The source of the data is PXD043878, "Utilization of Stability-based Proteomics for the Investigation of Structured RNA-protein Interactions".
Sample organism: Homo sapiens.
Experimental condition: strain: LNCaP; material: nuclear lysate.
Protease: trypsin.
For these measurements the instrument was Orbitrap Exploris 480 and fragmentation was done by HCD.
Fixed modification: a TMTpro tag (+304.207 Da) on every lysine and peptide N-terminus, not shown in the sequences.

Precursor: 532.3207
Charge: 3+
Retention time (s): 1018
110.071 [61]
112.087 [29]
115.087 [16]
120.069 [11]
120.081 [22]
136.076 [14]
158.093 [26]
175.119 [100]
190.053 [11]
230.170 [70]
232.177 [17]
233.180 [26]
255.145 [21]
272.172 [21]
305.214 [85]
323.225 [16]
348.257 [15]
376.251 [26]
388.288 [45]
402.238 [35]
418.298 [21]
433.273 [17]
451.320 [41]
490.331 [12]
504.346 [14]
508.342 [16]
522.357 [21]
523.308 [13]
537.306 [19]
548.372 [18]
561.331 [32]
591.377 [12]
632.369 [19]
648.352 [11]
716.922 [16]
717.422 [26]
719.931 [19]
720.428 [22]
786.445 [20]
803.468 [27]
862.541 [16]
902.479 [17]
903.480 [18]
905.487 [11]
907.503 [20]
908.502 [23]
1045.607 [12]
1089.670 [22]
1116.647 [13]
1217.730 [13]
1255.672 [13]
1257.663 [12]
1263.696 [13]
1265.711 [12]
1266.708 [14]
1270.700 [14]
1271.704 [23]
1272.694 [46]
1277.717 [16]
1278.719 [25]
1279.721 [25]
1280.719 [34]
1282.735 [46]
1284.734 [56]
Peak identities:
y1 +K	451.320
y2 +A	522.357
b5	803.468
b5²⁺	402.238
b8²⁺ +AAQ	537.306
y2-H2O	504.346
b5-NH3	786.445
imm R-NH3	112.087
cleaved tag	305.214
Top candidate: VRGADAAQAK
Probability correct: 90%
Error: -2.8 ppm
Explained intensity: 18%
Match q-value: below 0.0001
Protein: Polypeptide N-acetylgalactosaminyltransferase 2 (GALNT2, Q10471)
Organism: Homo sapiens